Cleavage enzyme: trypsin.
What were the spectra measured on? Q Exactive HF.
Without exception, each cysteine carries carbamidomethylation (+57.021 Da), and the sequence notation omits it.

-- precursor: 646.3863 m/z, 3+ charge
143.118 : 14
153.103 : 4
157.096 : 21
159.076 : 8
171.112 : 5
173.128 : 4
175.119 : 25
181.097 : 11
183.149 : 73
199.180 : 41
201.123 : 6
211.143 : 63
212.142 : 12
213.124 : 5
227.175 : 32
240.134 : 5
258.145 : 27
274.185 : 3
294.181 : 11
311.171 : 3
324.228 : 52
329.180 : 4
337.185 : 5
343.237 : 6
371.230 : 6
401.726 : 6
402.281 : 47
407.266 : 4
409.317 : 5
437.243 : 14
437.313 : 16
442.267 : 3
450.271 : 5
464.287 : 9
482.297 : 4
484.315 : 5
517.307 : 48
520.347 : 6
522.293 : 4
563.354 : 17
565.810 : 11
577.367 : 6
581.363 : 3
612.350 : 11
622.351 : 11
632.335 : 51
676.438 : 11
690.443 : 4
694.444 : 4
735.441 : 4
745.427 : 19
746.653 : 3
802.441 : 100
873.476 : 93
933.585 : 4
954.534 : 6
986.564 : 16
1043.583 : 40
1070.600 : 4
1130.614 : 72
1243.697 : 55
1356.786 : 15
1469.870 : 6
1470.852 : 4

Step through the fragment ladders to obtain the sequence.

Converting the precursor at m/z 646.3863 (3+) to neutral mass gives 1936.137 Da.

In the y series, reading runs from the C-terminus and begins at water plus a proton (19.018):
y1 175.119: +156.101 = R
y2 274.185: +99.066 = V
y3 402.281: +128.096 = K
y4 517.307: +115.026 = D
y5 632.335: +115.028 = D
y6 745.427: +113.092 = L/I
y7 802.441: +57.014 = G
y8 873.476: +71.035 = A
y9 986.564: +113.088 = L/I
y10 1043.583: +57.019 = G
y11 1130.614: +87.031 = S
y12 1243.697: +113.083 = L/I
y13 1356.786: +113.089 = L/I
y14 1469.870: +113.084 = L/I
The gap from the last y ion to the whole peptide (MH+) is 467.27, which corresponds to a gap, not read here

b series (read from the N-terminus; start 1.007, a proton):
b? 157.096: +156.089 = maybe R, or G + V; order not shown
b? 258.145: +101.049 = T
b? 581.363: +323.218 = a gap, not read here
b? 694.444: +113.081 = L/I

Joining the ladders at b 258.145 and y 1469.870: 210.14 = maybe L/I + P; order not shown

The steps fix (156.089 Da)T(210.14 Da)LLLSGLAGLDDKVR, where a mass stands for residues that they leave open. Read L as L or I.

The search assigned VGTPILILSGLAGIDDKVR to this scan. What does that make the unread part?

VG weighs 156.090, for the gap of 156.089.
PI weighs 210.137, for the gap of 210.14.
Whole peptide: calculated 1936.136 Da, measured 1936.137.

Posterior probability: 99%
Interpreted peaks: 143.118 (GL-CO internal) | 157.096 (b(2)) | 159.076 (GT internal) | 171.112 (GL internal) | 173.128 (LS-CO internal) | 175.119 (y(1)) | 183.149 (PI-CO internal) | 199.180 (IL-CO internal) | 201.123 (LS internal) | 211.143 (PI internal) | 227.175 (IL internal) | 240.134 (b(3)-H2O) | 258.145 (b(3)) | 274.185 (y(2)) | 324.228 (PIL internal) | 329.180 (SGLA internal) | 337.185 (b(4)-H2O) | 371.230 (ILSG internal) | 401.726 (y(7)++) | 402.281 (y(3)) | 437.243 (y(8)++) | 437.313 (PILI internal) | 450.271 (b(5)-H2O) | 517.307 (y(4)) | 522.293 (y(10)++) | 563.354 (b(6)-H2O) | 565.810 (y(11)++) | 581.363 (b(6)) | 622.351 (y(12)++) | 632.335 (y(5)) | 676.438 (b(7)-H2O) | 694.444 (b(7)) | 735.441 (y(14)++) | 745.427 (y(6)) | 802.441 (y(7)) | 873.476 (y(8)) | 933.585 (b(10)-H2O) | 986.564 (y(9)) | 1043.583 (y(10)) | 1130.614 (y(11)) | 1243.697 (y(12)) | 1356.786 (y(13)) | 1469.870 (y(14))